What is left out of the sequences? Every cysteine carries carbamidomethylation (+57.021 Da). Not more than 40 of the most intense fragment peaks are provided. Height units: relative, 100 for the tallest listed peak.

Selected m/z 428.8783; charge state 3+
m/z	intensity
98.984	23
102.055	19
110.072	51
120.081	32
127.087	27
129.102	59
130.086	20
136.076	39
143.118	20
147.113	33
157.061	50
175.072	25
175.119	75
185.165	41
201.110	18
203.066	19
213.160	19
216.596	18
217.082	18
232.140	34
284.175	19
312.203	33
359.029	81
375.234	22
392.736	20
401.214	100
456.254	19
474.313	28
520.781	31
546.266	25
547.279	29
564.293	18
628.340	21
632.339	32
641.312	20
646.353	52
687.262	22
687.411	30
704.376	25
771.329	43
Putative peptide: [+42.0106]-DSERPSGIPER
Confidence: 0.65
Alternative assignments: other, probability 0.35
Marked peaks: 175.119 -> y1 +R, 401.214 -> y3 +PE, 201.110 -> y3 2+, 456.254 -> y8 2+, 520.781 -> y9 2+ +E, 564.293 -> y10 2+ +S, 771.329 -> b7, 217.082 -> a2, 102.055 -> immonium E

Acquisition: Material from Homo sapiens was analysed. Sample details: material: wound fluid; clinical group: fingertip amputation wound; treatment: silicone finger cap. The enzyme used for digestion was trypsin. Data acquired on Q Exactive HF.